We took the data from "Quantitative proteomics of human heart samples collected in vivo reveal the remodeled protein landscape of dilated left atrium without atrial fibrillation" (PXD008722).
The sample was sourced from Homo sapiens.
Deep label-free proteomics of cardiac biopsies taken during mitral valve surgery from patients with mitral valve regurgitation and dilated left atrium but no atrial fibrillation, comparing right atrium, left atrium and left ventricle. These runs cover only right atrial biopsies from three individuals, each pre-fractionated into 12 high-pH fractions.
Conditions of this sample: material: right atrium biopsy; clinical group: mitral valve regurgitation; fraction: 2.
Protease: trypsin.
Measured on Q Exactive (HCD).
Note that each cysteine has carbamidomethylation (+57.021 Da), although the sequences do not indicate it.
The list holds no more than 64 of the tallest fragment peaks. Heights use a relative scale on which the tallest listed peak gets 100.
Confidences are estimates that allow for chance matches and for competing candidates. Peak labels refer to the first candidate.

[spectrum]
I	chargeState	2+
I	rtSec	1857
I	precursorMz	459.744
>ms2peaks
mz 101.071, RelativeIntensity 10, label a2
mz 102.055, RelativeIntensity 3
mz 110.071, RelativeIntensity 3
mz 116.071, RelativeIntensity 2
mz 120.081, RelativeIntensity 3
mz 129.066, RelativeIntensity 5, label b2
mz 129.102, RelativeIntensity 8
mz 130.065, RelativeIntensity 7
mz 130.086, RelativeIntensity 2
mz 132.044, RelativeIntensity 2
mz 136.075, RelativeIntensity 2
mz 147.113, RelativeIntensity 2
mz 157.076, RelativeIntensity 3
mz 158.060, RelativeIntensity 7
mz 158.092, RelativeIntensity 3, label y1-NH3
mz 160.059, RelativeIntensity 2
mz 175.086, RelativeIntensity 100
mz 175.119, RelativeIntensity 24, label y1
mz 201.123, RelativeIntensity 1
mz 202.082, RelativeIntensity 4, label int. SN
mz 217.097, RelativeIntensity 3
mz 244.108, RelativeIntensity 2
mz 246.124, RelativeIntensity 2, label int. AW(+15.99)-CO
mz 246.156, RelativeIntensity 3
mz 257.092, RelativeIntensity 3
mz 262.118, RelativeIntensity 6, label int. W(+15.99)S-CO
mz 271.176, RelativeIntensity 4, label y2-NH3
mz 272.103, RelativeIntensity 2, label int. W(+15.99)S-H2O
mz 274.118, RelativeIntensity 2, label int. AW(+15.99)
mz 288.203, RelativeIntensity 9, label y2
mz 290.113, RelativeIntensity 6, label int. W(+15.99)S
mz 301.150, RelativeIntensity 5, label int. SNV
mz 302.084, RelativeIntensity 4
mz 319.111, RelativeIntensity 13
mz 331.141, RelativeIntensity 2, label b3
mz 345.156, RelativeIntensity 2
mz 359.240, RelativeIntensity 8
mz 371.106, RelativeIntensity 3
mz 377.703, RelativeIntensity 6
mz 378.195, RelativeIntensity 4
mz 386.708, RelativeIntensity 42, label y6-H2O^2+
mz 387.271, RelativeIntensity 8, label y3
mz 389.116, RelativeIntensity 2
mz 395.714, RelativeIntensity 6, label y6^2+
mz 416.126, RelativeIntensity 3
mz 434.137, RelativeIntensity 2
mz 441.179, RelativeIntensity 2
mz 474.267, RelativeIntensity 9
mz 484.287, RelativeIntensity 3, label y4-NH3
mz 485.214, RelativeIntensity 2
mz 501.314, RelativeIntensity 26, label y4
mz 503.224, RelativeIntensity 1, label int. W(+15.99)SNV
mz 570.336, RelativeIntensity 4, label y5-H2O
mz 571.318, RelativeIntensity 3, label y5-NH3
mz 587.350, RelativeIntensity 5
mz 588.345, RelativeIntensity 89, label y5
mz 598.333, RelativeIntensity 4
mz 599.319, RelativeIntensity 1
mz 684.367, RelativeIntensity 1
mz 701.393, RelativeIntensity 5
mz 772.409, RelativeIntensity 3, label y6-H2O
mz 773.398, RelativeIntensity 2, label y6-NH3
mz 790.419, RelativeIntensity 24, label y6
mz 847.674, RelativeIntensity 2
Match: GAW(+15.99)SNVLR - 90%
Chemical formula: C40H63N13O12; Monoisotopic mass: 917.4719 Da; Matched intensity: 56%; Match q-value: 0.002; Precursor neutral mass: 917.473 Da; Order taken from the database: G1-A2